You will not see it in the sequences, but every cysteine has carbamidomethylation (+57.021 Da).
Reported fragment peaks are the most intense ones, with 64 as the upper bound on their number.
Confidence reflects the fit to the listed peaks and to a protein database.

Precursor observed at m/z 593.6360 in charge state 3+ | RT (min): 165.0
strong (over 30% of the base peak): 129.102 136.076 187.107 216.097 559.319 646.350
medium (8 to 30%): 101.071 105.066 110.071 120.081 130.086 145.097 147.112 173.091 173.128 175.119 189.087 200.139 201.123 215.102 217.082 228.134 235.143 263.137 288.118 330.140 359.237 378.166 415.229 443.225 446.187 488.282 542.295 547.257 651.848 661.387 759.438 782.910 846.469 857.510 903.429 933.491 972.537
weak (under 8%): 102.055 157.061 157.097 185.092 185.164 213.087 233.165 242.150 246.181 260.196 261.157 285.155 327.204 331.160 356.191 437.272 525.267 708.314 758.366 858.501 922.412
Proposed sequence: SQNIVTDSSSLSAEAIR isolated at M+1
Confidence: probable, 90%
Could also be: nothing close
PTMs: none | Molecular formula: C72H124N22O30 | Measured neutral mass: 1777.886 Da (M+1 peak) | Residues the ladder does not order: S1-Q2, T6-D7, A15-I16
Assignments:
| m/z | ion |
|---|---|
| 175.12 | y1 +R |
| 359.24 | y3 +AI |
| 488.28 | y4 +E |
| 559.32 | y5 +A |
| 646.35 | y6 +S |
| 759.44 | y7 +L |
| 846.47 | y8 +S |
| 933.49 | y9 +S |
| 216.10 | b2 +SQ |
| 330.14 | b3 +N |
| 443.23 | b4 +I |
| 542.30 | b5 +V |
| 758.37 | b7 +TD |
| 415.23 | y8-NH3^2 |
| 525.27 | b5-NH3 |
| 288.12 | internal-SAE |
| 327.20 | internal-NIV |
| 356.19 | internal-QNI |
| 101.07 | immonium Q |
| 102.06 | immonium E |

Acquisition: Organism: Homo sapiens. The protease here was trypsin. Fragmentation technique: HCD.